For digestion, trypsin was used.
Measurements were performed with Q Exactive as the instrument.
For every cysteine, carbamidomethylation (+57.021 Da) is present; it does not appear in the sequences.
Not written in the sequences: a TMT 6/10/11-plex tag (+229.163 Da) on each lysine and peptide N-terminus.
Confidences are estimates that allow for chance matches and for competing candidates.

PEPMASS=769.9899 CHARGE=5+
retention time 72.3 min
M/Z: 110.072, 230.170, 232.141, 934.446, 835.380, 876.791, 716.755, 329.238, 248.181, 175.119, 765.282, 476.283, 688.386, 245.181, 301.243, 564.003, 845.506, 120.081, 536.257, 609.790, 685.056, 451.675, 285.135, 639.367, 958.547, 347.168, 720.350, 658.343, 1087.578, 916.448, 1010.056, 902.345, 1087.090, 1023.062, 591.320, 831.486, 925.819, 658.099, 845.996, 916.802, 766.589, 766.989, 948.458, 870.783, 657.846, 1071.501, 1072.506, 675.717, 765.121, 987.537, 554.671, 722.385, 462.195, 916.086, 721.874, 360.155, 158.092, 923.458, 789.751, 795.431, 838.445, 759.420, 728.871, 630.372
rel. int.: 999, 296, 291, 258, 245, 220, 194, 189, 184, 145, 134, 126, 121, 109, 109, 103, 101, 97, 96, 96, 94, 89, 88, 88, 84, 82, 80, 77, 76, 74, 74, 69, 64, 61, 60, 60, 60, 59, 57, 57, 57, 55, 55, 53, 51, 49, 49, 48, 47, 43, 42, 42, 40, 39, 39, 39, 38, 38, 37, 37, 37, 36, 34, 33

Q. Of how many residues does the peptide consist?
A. 26 residues.

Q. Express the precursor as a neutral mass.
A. 3844.913 Da, from (m/z − 1.00728) × 5.

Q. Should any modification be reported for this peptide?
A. No, none to report.

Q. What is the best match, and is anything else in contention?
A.
- GKWEKPFEPEHTTEEDFHVDEDTTVR 99%

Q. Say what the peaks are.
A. H immonium (110.072); F immonium (120.081); y1-NH3 (158.092); y1 (175.119); whole tag (230.170); int. FH (285.135); y4 (476.283); y9++ (536.257); b8+++ (564.003); y10++ (609.790); b10+++ (639.367); b11+++ (685.056); y6 (720.350); prec-NH3^5 (766.589); b14+++ (795.431); y7 (835.380); b15+++ (838.445); b8++ (845.506); b16+++ (876.791); b17+++ (925.819); y8 (934.446); b10++ (958.547); y9 (1071.501); y9 isotope (1072.506)

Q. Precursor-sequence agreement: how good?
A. Calculated m/z 769.9903 implies an error of -0.6 ppm.

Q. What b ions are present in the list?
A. b8, b10, b11, b14, b15, b16 and b17.

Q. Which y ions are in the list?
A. y1, y4, y6, y7, y8, y9 and y10.

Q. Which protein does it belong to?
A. Serpin domain-containing protein (SERPINA4, A0ABI7Y024), residues 283 to 308.